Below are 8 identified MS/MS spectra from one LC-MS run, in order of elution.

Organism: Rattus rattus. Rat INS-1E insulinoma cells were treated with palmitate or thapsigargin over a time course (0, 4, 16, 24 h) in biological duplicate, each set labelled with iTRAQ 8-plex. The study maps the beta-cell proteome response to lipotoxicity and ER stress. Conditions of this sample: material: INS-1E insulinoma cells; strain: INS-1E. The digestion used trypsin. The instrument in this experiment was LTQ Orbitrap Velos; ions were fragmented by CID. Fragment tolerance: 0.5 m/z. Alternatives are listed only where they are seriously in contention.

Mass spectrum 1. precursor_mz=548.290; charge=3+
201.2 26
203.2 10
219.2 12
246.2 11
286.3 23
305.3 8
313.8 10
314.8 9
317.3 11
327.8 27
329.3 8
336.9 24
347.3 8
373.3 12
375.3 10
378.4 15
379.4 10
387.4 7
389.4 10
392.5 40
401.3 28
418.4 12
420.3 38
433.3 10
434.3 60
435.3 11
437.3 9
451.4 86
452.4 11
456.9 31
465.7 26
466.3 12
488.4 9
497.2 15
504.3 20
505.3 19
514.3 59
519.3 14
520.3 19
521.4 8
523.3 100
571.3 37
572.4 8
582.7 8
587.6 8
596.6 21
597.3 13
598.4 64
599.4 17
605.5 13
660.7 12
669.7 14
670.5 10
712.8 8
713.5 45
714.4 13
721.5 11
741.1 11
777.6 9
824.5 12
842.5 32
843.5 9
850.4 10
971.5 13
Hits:
1. (+304.21)-EHTEEDFK(+304.21) (near certain)
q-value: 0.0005; Stretches of unproven order: none
Labelled peaks:
m/z 523.3: b6^2
m/z 451.4: y1
m/z 598.4: y2
m/z 434.3: b1
m/z 514.3: b6-H2O^2
m/z 713.5: y3
m/z 392.5: b4-H2O^2
m/z 571.3: b2
m/z 842.5: y4
m/z 456.9: b5-H2O^2
m/z 401.3: b4^2
m/z 465.7: b5^2
m/z 336.9: b3^2
m/z 286.3: b2^2
m/z 599.4: y2 isotope
m/z 971.5: y5
m/z 605.5: y7^2
m/z 714.4: y3 isotope
m/z 435.3: b1 isotope
m/z 452.4: y1 isotope
m/z 433.3: y1-H2O
m/z 843.5: y4 isotope
m/z 587.6: b7-H2O^2
m/z 572.4: b2 isotope

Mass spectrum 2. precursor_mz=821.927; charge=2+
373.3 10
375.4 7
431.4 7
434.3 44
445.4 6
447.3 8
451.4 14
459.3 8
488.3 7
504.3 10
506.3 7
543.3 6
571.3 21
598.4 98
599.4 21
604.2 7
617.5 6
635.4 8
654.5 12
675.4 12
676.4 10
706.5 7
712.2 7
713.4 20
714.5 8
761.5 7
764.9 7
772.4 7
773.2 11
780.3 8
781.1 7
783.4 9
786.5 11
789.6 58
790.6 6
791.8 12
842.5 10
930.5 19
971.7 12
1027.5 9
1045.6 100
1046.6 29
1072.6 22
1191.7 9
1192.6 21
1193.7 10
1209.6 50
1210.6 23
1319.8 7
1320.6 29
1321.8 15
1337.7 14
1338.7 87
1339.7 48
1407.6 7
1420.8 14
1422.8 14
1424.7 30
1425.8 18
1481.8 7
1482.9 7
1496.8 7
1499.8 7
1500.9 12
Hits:
1. (+304.21)-EHTEEDFK(+304.21) (near certain)
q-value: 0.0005; Stretches of unproven order: none
Labelled peaks:
m/z 1045.6: b6
m/z 598.4: y2
m/z 1209.6: y7
m/z 434.3: b1
m/z 1046.6: b6 isotope
m/z 1210.6: y7 isotope
m/z 1072.6: y6
m/z 571.3: b2
m/z 599.4: y2 isotope
m/z 1192.6: b7
m/z 713.4: y3
m/z 930.5: b5
m/z 451.4: y1
m/z 971.7: y5
m/z 654.5: b3-H2O
m/z 1193.7: b7 isotope
m/z 842.5: y4
m/z 1027.5: b6-H2O
m/z 783.4: b4-H2O
m/z 1191.7: y7-H2O
m/z 714.5: y3 isotope
m/z 543.3: a2

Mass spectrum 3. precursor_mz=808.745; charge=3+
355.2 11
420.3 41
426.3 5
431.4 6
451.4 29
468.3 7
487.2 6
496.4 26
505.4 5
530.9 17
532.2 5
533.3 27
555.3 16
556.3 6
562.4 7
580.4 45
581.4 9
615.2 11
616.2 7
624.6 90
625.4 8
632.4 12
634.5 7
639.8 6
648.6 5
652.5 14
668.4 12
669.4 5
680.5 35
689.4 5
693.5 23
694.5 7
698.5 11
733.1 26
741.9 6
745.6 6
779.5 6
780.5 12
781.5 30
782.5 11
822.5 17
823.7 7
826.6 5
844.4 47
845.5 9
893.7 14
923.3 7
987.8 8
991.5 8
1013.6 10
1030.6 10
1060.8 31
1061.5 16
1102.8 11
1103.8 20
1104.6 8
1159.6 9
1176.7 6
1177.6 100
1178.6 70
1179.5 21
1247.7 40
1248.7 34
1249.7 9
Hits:
1. (+304.21)-YM(+15.99)TQM(+15.99)SVPEQAELEK(+304.21) (near certain)
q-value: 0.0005; Stretches of unproven order: M2-Q4, S6-V7, P8-Q10
Labelled peaks:
m/z 1177.6: b7
m/z 624.6: y8^2
m/z 1178.6: b7 isotope
m/z 844.4: b4
m/z 580.4: y2
m/z 1247.7: y8
m/z 1248.7: y8 isotope
m/z 451.4: y1
m/z 496.4: b5^2
m/z 693.5: y3
m/z 822.5: y4
m/z 893.7: y5
m/z 845.5: b4 isotope
m/z 1159.6: b7-H2O
m/z 581.4: y2 isotope
m/z 987.8: b14^2
m/z 991.5: b5
m/z 468.3: b1
m/z 694.5: y3 isotope
m/z 562.4: y2-H2O
m/z 823.7: y4 isotope

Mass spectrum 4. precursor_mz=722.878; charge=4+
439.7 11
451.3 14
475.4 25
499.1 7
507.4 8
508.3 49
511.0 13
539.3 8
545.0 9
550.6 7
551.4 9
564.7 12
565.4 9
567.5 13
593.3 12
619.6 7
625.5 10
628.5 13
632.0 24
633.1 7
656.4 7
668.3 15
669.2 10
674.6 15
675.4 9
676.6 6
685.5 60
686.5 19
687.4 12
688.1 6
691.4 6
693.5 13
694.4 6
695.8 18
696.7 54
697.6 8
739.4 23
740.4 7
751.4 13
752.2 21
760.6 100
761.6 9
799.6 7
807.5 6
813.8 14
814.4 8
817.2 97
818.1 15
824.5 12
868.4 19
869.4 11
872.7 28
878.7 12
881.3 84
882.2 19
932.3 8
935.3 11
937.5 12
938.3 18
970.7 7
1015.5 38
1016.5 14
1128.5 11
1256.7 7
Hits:
1. (+304.21)-SM(+15.99)EAEM(+15.99)IQLQEELAAAERAK(+304.21) (near certain)
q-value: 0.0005; Stretches of unproven order: S1-M2, E17-A19
Labelled peaks:
m/z 760.6: y11^2
m/z 817.2: y12^2
m/z 881.3: y13^2
m/z 685.5: b9^2
m/z 696.7: y10^2
m/z 508.3: b6^2
m/z 1015.5: b6
m/z 475.4: y6^2
m/z 632.0: y9^2
m/z 739.4: b4
m/z 868.4: b5
m/z 668.3: b3
m/z 674.6: y15^3
m/z 451.3: y1
m/z 1016.5: b6 isotope
m/z 511.0: y7^2
m/z 567.5: y8^2
m/z 878.7: b12^2 or y5
m/z 937.5: y14^2
m/z 935.3: b13^2
m/z 1128.5: b7
m/z 869.4: b5 isotope
m/z 539.3: b2
m/z 507.4: y11^3
m/z 970.7: b14^2
m/z 1256.7: b8
m/z 807.5: y4

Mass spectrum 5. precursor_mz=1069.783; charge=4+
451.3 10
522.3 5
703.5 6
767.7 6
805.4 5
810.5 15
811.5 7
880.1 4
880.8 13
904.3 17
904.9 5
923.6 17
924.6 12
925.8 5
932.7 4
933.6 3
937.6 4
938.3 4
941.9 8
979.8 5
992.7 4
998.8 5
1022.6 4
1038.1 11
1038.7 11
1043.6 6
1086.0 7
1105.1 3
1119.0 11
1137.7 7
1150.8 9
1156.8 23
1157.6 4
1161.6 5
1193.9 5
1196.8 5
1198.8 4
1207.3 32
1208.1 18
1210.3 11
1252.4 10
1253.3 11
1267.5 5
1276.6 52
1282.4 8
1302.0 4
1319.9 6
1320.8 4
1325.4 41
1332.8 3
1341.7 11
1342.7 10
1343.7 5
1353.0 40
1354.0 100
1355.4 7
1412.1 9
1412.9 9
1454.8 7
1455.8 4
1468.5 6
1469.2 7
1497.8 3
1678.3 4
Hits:
1. (+304.21)-AIVDC(+57.02)GFEHPSEVQHEC(+57.02)IPQAILGM(+15.99)DVLC(+57.02)QAK(+304.21) (very likely)
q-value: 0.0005; Stretches of unproven order: A1-D4, C5-E8, H9-Q14, H15-C17, P19-Q20, G24-M25, C29-Q30
Labelled peaks:
m/z 1207.3: b18^2
m/z 923.6: y5
m/z 810.5: y4
m/z 924.6: y5 isotope
m/z 1341.7: y9
m/z 1252.4: b30^3
m/z 451.3: y1
m/z 1342.7: y9 isotope
m/z 1412.9: b10-H2O
m/z 1150.8: b17^2
m/z 1412.1: b22^2
m/z 1137.7: y7
m/z 1454.8: y10
m/z 811.5: y4 isotope
m/z 1355.4: b21^2
m/z 1319.9: b20^2
m/z 703.5: b4
m/z 1468.5: b23^2
m/z 1267.5: y8-NH3
m/z 522.3: y2
m/z 1196.8: b8
m/z 1022.6: y6
m/z 932.7: y14^2
m/z 1455.8: y10 isotope
m/z 937.6: b14^2

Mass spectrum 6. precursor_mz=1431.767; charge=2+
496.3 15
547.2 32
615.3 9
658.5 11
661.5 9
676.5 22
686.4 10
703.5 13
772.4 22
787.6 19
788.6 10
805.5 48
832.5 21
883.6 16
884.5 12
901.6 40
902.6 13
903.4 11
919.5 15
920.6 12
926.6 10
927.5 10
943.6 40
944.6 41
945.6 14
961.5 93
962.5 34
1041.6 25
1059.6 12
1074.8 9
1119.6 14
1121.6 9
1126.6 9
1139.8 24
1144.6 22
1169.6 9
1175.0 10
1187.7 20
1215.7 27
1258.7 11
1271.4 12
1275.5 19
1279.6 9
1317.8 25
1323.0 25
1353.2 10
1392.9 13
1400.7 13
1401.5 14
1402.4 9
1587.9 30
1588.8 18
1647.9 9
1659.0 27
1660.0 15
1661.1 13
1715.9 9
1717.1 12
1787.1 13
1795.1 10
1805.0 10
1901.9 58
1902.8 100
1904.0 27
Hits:
1. (+42.01)-ASLSLAPVNIFK(+304.21)AGADEERAETAR (near certain)
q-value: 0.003; Stretches of unproven order: A1-A6, P7-V8, N9-K12, A20-R24
Labelled peaks:
m/z 961.5: y8
m/z 1901.9: b16
m/z 962.5: y8 isotope
m/z 547.2: y5
m/z 1587.9: b12
m/z 1659.0: b13
m/z 1041.6: y16^2
m/z 1139.8: y18^2
m/z 832.5: y7
m/z 1275.5: y12
m/z 1588.8: b12 isotope
m/z 1660.0: b13 isotope
m/z 496.3: b5-H2O
m/z 703.5: y6
m/z 1787.1: b15
m/z 1715.9: b14

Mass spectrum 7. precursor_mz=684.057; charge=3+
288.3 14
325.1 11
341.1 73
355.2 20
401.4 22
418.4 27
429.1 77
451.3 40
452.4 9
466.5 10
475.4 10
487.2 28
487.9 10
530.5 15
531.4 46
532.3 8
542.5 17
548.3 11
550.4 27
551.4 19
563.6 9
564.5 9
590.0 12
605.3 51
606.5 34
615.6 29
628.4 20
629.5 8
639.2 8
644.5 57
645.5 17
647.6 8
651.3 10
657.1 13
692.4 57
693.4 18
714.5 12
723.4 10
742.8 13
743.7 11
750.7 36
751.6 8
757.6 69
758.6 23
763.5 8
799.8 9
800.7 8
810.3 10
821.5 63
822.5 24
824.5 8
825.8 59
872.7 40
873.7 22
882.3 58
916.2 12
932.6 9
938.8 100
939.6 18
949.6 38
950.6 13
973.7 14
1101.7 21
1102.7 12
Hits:
1. (+304.21)-LLLLDTQQESGM(+15.99)LLR (near certain)
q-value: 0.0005; Stretches of unproven order: none
Labelled peaks:
m/z 938.8: b14^2
m/z 757.6: b4
m/z 821.5: y7
m/z 825.8: b12^2
m/z 882.3: b13^2
m/z 692.4: y6
m/z 644.5: b3
m/z 605.3: y5
m/z 531.4: b2
m/z 872.7: b5
m/z 949.6: y8
m/z 615.6: b8^2
m/z 418.4: b1
m/z 822.5: y7 isotope
m/z 758.6: b4 isotope
m/z 873.7: b5 isotope
m/z 401.4: y3
m/z 1101.7: b7
m/z 693.4: y6 isotope
m/z 645.5: b3 isotope
m/z 542.5: b7-H2O^2
m/z 530.5: y9-H2O^2 or y4-H2O
m/z 973.7: b6
m/z 288.3: y2
m/z 950.6: y8 isotope
m/z 590.0: y10^2
m/z 714.5: b10-H2O^2
m/z 1102.7: b7 isotope
m/z 548.3: y4
m/z 466.5: y8-H2O^2
m/z 475.4: y8^2
m/z 723.4: b10^2
m/z 647.6: y11^2
m/z 532.3: b2 isotope

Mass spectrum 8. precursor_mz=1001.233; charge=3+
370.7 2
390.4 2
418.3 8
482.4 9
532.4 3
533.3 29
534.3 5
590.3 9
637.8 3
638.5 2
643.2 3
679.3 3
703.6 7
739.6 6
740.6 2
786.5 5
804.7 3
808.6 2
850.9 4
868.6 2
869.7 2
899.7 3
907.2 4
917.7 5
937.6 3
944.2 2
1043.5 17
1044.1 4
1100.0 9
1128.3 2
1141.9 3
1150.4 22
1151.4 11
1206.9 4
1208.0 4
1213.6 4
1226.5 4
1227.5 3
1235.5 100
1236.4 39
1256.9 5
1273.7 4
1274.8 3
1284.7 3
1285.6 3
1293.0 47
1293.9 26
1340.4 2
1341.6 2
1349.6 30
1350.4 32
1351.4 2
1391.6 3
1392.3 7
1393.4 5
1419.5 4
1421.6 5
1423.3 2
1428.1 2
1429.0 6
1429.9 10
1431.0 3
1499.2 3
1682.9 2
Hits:
1. (+304.21)-IDGITIGQSLAILEYLEETRPIPR (near certain)
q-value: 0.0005; Stretches of unproven order: G7-S9, L10-E14, Y15-E17, P21-R24
Labelled peaks:
m/z 1235.5: y22^2
m/z 1293.0: y23^2
m/z 533.3: b2
m/z 1150.4: y20^2
m/z 1043.5: y18^2
m/z 590.3: b3
m/z 482.4: y4
m/z 1100.0: y19^2
m/z 418.3: b1
m/z 703.6: b4
m/z 739.6: y6
m/z 534.3: b2 isotope
m/z 786.5: b5-H2O
m/z 917.7: b6
m/z 1273.7: y10
m/z 1206.9: y21^2
m/z 907.2: y15^2
m/z 937.6: b15-H2O^2
m/z 804.7: b5
m/z 1274.8: y10 isotope
m/z 868.6: y7
m/z 390.4: a1
m/z 740.6: y6 isotope
m/z 638.5: y5